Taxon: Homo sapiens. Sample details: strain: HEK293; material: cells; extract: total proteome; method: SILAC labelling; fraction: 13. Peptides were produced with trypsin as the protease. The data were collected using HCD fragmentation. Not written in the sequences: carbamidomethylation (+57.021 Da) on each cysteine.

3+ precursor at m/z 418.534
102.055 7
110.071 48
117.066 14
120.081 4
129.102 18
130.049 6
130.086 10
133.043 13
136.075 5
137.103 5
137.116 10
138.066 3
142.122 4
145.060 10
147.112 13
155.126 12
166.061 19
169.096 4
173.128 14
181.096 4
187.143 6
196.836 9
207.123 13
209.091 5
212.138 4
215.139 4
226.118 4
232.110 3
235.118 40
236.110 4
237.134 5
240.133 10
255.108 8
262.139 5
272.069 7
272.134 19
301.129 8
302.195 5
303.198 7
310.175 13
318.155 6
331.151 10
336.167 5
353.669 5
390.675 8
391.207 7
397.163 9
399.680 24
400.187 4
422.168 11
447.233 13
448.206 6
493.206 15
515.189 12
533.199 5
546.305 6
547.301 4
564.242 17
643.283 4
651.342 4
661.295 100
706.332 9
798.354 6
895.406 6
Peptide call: GSLTPHPAACDK
Posterior probability: 99%
PTMs: only the fixed ones
Explained intensity: 63%
Organism: Homo sapiens
Annotation: 147.112: y1 | 262.139: y2 | 422.168: y3 | 493.206: y4 | 564.242: y5 | 661.295: y6 | 331.151: y6²⁺ | 798.354: y7 | 399.680: y7²⁺ | 895.406: y8 | 448.206: y8²⁺ | 145.060: b2 | 129.102: y1-H2O | 130.086: y1-NH3 | 643.283: y6-H2O | 390.675: y7-H2O²⁺ | 240.133: b3-H2O | 117.066: a2 | 169.096: internal PA | 187.143: internal LT-CO | 207.123: internal PH-CO | 215.139: internal LT | 235.118: internal PH | 318.155: internal TPH-H2O | 336.167: internal TPH | 515.189: internal PAACD | 110.071: imm H | 133.043: imm C(cam)